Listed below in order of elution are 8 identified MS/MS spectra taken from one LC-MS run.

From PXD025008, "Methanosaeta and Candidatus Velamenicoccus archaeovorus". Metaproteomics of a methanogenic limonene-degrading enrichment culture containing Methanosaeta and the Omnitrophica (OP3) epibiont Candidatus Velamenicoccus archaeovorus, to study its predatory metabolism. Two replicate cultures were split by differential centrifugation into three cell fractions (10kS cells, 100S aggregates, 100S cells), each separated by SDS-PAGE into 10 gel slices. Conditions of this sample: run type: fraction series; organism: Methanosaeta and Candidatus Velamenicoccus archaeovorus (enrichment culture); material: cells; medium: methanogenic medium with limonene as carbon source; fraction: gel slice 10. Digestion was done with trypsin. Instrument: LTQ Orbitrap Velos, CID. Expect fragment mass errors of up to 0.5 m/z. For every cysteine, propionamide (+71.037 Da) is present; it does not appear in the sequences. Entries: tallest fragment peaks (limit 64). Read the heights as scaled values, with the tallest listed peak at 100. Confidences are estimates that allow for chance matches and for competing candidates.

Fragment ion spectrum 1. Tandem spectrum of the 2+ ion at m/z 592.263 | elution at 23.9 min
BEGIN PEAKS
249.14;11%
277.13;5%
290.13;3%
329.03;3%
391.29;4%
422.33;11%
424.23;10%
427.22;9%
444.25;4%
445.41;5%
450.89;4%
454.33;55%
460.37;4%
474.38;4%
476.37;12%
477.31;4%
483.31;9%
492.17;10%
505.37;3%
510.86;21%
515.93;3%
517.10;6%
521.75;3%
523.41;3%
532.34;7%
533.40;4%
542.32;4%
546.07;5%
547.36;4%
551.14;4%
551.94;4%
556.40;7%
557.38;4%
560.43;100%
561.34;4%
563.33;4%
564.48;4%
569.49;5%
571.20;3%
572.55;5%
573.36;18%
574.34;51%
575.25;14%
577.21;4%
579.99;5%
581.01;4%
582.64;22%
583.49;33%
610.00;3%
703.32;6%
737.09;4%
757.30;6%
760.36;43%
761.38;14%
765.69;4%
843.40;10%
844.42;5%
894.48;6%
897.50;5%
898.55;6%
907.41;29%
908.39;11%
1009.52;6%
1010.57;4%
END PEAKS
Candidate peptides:
#1 YLM[Oxidation]GEFHDR - 99%
PTMs: oxidation on M3 | Share of listed intensity explained: 49% | Bond coverage: 8 of 8
Peak assignments:
249.14,a2
277.13,b2
290.13,y2
424.23,b3
427.22,y3
454.33,y7++
510.86,y8++
574.34,y4
575.25,y4 isotope
583.49,precursor-H2O++
703.32,y5
757.30,b6
760.36,y6
761.38,y6 isotope
894.48,b7
907.41,y7
908.39,y7 isotope
1009.52,b8
1010.57,b8 isotope

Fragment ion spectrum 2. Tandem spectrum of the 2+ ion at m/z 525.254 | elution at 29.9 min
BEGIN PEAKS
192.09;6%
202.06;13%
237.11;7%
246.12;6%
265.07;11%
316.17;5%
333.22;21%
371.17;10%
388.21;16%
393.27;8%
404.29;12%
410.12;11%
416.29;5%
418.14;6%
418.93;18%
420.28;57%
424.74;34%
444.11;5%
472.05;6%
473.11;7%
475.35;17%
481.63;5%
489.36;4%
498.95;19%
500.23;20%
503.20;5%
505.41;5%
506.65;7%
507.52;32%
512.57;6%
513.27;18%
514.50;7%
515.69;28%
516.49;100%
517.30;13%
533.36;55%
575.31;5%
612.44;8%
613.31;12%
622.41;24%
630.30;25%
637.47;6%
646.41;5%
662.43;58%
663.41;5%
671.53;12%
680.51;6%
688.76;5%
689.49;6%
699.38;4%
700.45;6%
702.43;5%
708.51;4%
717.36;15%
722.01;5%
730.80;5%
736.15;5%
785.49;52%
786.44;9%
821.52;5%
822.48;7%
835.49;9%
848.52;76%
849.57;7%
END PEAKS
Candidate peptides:
#1 SNWELSSAR - 99%
PTMs: none | Share of listed intensity explained: 54% | Bond coverage: 6 of 8
Peak assignments:
202.06,b2
246.12,y2
316.17,y3-NH3
333.22,y3
371.17,b3-NH3
388.21,b3
420.28,y4
424.74,y7++
500.23,b4-NH3
516.49,precursor-H2O++
533.36,y5
613.31,b5-NH3
630.30,b5
662.43,y6
663.41,y6 isotope
699.38,b6-H2O
717.36,b6
848.52,y7
849.57,y7 isotope

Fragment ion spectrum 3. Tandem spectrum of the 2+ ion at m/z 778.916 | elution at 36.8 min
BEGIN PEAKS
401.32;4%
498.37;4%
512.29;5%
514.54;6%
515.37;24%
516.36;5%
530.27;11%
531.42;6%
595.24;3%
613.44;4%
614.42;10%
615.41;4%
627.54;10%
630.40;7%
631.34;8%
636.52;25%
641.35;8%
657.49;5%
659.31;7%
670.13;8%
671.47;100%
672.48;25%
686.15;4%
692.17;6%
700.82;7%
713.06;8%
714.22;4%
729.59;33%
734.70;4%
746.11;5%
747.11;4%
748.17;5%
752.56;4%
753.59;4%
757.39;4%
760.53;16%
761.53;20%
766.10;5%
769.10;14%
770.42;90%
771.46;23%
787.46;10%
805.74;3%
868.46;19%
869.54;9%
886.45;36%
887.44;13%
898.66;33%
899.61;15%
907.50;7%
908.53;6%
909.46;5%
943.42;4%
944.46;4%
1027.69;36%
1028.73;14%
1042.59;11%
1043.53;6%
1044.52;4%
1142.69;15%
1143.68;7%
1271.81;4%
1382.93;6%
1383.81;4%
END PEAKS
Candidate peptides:
#1 VGEEDEKVGVNIIR - 99%
PTMs: none | Share of listed intensity explained: 64% | Bond coverage: 10 of 13
Peak assignments:
401.32,y3
498.37,y4-NH3
512.29,b5-H2O
514.54,y9++
515.37,y4
516.36,y4 isotope
530.27,b5
614.42,y5
615.41,y5 isotope
627.54,y11-H2O++
631.34,a6
636.52,y11++
641.35,b6-H2O
659.31,b6
671.47,y6
672.48,y6 isotope
729.59,y13++
752.56,y7-H2O
787.46,b7
868.46,b8-H2O
869.54,b8-H2O isotope
886.45,b8
887.44,b8 isotope
898.66,y8
899.61,y8 isotope
943.42,b9
1027.69,y9
1028.73,y9 isotope
1042.59,b10
1043.53,b10 isotope
1142.69,y10
1143.68,y10 isotope
1271.81,y11

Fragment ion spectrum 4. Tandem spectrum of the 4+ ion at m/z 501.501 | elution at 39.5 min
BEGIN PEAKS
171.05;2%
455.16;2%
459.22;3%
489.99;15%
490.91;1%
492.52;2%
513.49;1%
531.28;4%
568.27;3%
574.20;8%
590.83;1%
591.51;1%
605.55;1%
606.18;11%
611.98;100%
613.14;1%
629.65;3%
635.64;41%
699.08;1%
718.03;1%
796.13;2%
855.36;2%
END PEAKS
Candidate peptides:
#1 VAIEGHTDSDPIKYSGWK - 90%
PTMs: none | Share of listed intensity explained: 83% | Bond coverage: 5 of 17
Peak assignments:
459.22,y4-H2O
489.99,y8++
531.28,y14+++
574.20,y15+++
611.98,y16+++
635.64,y17+++

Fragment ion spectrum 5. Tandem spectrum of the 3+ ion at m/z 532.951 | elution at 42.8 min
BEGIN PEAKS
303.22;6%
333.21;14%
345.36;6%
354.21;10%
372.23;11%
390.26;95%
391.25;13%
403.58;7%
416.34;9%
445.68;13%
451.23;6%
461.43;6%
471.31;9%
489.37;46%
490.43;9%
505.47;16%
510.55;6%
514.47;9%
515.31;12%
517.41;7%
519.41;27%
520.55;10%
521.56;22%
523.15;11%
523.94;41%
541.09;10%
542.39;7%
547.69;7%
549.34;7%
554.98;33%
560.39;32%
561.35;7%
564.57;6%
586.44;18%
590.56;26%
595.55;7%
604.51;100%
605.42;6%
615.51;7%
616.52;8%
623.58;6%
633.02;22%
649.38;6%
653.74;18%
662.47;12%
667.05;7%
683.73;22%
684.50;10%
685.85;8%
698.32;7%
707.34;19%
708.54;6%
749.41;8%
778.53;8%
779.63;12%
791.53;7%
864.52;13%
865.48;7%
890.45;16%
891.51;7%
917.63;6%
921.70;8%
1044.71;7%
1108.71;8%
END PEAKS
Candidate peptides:
#1 LKEAGYEVFAVGTGR - 99%
PTMs: none | Share of listed intensity explained: 57% | Bond coverage: 8 of 14
Peak assignments:
333.21,y3
354.21,y7++ or b3-NH3
372.23,y4-H2O
390.26,y4
391.25,y4 isotope
445.68,b8++
471.31,y5-H2O or a5
489.37,y5
490.43,y5 isotope
519.41,b9++
542.39,y6-H2O
554.98,b10++
560.39,y6
561.35,y6 isotope
604.51,b11++
633.02,b12++
662.47,b6
683.73,b13++
707.34,y7
791.53,b7
890.45,b8
891.51,b8 isotope
1108.71,b10

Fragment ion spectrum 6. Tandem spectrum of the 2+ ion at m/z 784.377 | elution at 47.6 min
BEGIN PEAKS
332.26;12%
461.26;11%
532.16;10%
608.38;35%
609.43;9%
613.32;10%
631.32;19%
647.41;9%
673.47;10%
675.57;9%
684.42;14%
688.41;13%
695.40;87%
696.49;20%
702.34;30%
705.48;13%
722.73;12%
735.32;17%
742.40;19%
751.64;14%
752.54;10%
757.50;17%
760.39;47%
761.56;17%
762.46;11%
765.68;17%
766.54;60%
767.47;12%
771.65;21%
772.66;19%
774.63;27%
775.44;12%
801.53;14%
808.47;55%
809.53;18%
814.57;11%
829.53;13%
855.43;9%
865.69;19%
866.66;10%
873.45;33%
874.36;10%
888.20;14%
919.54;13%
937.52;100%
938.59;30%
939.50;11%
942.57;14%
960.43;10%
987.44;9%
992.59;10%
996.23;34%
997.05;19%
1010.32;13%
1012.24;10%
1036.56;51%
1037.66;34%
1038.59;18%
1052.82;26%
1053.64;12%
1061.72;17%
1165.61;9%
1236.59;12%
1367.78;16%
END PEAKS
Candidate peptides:
#1 ISSDEVELSFEGQK - 99%
PTMs: none | Share of listed intensity explained: 55% | Bond coverage: 9 of 13
Peak assignments:
332.26,y3
461.26,y4
532.16,b5
608.38,y5
609.43,y5 isotope
613.32,b6-H2O
631.32,b6
684.42,y12++
695.40,y6
696.49,y6 isotope
742.40,b7-H2O
760.39,b7
761.56,b7 isotope
808.47,y7
809.53,y7 isotope
855.43,b8-H2O
873.45,b8
874.36,b8 isotope
919.54,y8-H2O
937.52,y8
938.59,y8 isotope
942.57,b9-H2O
960.43,b9
1036.56,y9
1037.66,y9 isotope
1165.61,y10
1236.59,b11
1367.78,y12

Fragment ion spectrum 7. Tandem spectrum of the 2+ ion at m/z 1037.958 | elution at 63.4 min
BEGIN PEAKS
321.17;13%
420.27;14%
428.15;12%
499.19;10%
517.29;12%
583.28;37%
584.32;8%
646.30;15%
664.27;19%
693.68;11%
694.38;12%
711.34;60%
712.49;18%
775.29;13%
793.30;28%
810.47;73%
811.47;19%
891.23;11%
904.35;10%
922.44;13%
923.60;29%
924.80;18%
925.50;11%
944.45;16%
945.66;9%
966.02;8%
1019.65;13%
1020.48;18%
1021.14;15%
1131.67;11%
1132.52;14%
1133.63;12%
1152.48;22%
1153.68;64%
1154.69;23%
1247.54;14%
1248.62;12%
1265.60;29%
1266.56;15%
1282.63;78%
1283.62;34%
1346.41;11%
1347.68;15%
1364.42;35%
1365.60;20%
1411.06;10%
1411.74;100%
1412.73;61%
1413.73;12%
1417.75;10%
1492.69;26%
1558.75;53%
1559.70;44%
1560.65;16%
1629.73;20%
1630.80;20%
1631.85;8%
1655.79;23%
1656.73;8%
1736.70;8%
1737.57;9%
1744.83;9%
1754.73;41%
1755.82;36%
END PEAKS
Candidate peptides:
#1 SGADDAFEEDDIVQYVSSK - 99%
PTMs: none | Share of listed intensity explained: 83% | Bond coverage: 13 of 18
Peak assignments:
321.17,y3
420.27,y4
428.15,b5-H2O
499.19,b6-H2O
517.29,b6
583.28,y5
584.32,y5 isotope
646.30,b7-H2O
664.27,b7
694.38,y6-NH3
711.34,y6
712.49,y6 isotope
775.29,b8-H2O
793.30,b8
810.47,y7
811.47,y7 isotope
904.35,b9-H2O
922.44,b9
923.60,y8
966.02,y17++
1152.48,b11
1153.68,y10
1154.69,y10 isotope
1247.54,b12-H2O
1248.62,b12-H2O isotope
1265.60,y11-NH3 or b12
1282.63,y11
1283.62,y11 isotope
1364.42,b13
1365.60,b13 isotope
1411.74,y12
1412.73,y12 isotope
1492.69,b14
1558.75,y13
1559.70,y13 isotope
1629.73,y14
1630.80,y14 isotope
1655.79,b15
1656.73,b15 isotope
1736.70,b16-H2O
1737.57,b16-H2O isotope
1744.83,y15
1754.73,b16
1755.82,b16 isotope

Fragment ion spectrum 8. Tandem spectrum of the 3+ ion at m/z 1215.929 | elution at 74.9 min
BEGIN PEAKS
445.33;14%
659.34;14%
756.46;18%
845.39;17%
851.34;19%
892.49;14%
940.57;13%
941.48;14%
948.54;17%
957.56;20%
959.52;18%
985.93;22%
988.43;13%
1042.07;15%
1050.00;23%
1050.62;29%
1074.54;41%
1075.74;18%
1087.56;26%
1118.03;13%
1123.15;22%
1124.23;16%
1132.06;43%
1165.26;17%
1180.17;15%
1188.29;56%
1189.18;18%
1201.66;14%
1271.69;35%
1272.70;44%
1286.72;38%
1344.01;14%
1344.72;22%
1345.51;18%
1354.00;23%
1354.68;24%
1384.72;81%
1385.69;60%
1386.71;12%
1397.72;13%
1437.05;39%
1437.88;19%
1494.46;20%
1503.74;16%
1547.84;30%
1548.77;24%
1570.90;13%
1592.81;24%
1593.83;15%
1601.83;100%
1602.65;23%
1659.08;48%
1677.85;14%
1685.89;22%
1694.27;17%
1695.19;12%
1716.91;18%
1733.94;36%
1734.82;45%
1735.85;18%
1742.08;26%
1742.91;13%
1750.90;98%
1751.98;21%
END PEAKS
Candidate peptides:
#1 AIVKDDPNSPYAPAAAFALGEYYFDNADTLNAIK - 90%
PTMs: none | Share of listed intensity explained: 42% | Bond coverage: 13 of 33
Peak assignments:
445.33,y4
659.34,y6
845.39,y8
940.57,b9
941.48,y9-H2O
959.52,y9
985.93,b20++
1050.00,b21++
1074.54,y10
1075.74,y10 isotope
1188.29,y22++
1271.69,b12
1286.72,b24++
1354.00,y25++
1384.72,y12
1385.69,y12 isotope
1437.05,b27++
1547.84,y13
1548.77,y13 isotope
1694.27,b32++
1716.91,y15-NH3
1733.94,y15
1734.82,y15 isotope